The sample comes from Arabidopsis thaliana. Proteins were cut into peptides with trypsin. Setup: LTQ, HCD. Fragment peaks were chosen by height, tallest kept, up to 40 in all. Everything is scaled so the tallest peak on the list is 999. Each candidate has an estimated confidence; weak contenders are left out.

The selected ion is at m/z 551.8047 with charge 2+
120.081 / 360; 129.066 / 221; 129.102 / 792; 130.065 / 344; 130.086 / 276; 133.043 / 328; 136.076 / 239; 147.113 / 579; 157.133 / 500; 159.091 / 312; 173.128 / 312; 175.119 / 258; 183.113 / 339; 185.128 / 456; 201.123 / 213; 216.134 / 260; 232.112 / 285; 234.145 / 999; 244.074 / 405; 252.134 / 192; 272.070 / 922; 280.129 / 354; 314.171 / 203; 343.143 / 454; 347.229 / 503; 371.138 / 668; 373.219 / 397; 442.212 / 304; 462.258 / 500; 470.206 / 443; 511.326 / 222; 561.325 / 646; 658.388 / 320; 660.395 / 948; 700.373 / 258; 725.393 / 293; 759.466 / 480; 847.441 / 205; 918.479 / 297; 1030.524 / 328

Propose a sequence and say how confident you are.
1. ALAFNNVPTR (0.99)

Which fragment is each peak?
m/z 120.081: imm. F
m/z 157.133: a2
m/z 175.119: y1
m/z 185.128: b2
m/z 373.219: y3
m/z 700.373: y6
m/z 847.441: y7
m/z 918.479: y8

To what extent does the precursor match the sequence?
Calc. m/z 551.8038, error +1.6 ppm.

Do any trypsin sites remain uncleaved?
No missed sites.

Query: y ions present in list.
y1, y3, y6, y7 and y8.